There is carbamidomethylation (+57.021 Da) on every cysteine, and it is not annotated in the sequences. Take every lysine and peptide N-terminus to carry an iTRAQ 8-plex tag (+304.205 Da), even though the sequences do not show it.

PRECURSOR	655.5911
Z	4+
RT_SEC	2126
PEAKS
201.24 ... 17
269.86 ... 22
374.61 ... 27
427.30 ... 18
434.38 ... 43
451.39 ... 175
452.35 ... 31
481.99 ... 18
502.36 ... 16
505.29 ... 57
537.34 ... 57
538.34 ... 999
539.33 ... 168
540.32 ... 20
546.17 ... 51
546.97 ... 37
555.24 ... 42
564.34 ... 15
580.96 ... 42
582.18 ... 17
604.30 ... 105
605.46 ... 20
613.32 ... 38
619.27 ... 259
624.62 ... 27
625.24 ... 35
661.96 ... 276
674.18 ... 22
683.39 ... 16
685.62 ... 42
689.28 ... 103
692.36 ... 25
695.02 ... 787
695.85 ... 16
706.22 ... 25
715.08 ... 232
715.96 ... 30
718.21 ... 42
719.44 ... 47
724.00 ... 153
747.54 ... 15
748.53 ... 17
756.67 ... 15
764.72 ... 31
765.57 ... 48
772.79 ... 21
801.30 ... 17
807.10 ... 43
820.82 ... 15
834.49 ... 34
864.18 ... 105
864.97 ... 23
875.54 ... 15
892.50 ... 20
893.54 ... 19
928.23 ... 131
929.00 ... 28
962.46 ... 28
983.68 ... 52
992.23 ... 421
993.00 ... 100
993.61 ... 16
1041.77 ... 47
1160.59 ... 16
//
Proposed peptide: EAVDDQESLHPSNQQVSK [0.99]
Formula: C96[13C]14H179N31[15N]2O40; Theoretical neutral mass: 2618.3397 Da; Precursor mass error: -1.7 ppm; Matched intensity: 50%; Backbone bonds with an ion: 12 of 17; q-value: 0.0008; From protein: Secretogranin-1 (Chgb, O35314); Residues: 131-148; Precursor neutral mass: 2618.335 Da; Stretches of unproven order: E1-A2, E7-H10, P11-S12
Fragment ions: [(451.39, "y1"), (538.34, "y2"), (269.86, "y2++"), (765.57, "y4"), (505.29, "b2"), (604.30, "b3"), (719.44, "b4"), (834.49, "b5"), (962.46, "b6"), (715.08, "b10++"), (807.10, "b12++"), (864.18, "b13++"), (928.23, "b14++"), (992.23, "b15++"), (1041.77, "b16++"), (452.35, "y1 isotope"), (539.33, "y2 isotope"), (605.46, "b3 isotope")]

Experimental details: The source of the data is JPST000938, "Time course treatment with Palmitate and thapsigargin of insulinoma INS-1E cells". This one is from Rattus rattus. Sample details: material: INS-1E insulinoma cells; strain: INS-1E. Protease: trypsin. Spectra from LTQ Orbitrap Velos, fragmentation method CID. MS2 resolution: low (0.5 m/z tolerance).